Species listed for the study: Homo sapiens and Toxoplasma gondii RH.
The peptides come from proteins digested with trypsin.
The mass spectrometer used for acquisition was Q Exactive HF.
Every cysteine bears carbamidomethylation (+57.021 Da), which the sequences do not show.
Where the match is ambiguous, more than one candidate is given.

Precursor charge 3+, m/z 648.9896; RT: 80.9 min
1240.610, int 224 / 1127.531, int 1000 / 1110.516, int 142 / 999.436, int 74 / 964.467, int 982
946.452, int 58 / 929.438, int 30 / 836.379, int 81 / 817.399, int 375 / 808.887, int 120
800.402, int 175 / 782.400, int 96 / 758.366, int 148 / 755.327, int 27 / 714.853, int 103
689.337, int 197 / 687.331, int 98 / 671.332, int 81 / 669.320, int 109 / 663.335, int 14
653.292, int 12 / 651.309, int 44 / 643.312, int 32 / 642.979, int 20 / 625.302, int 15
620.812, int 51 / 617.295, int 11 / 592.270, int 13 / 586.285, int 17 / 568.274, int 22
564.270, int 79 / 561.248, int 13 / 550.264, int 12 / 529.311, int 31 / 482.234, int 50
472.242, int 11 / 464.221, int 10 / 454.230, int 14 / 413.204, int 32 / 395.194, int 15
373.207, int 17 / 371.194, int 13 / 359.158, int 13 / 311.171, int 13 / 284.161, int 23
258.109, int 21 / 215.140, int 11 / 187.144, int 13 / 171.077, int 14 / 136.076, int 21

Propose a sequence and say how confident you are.
QSLTSSTLYFQCRPEK
How sure: secure, 99%
Alternative assignments: none

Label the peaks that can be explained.
1127.53 is y(8), 964.47 is y(7), 817.40 is y(6), 1240.61 is y(9), 689.34 is y(5), 758.37 is y(12) 2+, 1110.52 is y(8)-NH3, 808.89 is y(13) 2+, 714.85 is y(11) 2+, 687.33 is b(7)-H2O, 671.33 is y(10) 2+, 564.27 is y(8) 2+, 946.45 is y(7)-H2O, 620.81 is y(9) 2+, 413.20 is b(4)-NH3, 643.31 is prec-NH3 3+, 529.31 is y(4), 136.08 is imm Y, 642.98 is prec-H2O 3+, 586.29 is b(6)-H2O, 373.21 is y(3), 187.14 is internal LT-CO, 311.17 is b(3)-H2O, 592.27 is internal FQCR, 215.14 is internal LT

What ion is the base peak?
What appears at m/z 1127.531 is y(8), namely the last 8 residues (YFQCRPEK), charge 1+.